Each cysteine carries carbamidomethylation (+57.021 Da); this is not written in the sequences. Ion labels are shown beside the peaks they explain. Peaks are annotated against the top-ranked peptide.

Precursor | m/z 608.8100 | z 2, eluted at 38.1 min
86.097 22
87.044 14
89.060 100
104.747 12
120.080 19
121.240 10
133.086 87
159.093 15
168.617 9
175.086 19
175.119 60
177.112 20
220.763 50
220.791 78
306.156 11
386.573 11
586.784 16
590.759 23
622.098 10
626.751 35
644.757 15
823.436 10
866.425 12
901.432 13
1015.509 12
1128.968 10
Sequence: not identified
Precursor neutral mass: 1215.605 Da

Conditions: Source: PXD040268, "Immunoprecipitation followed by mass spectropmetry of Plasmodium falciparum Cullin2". Species: Plasmodium falciparum 3D7. The sample: material: asexual blood-stage parasites (saponin-isolated); extract: anti-HA immunoprecipitate. The proteins underwent trypsin digestion. Precursors were fragmented using HCD; instrument: Q Exactive HF.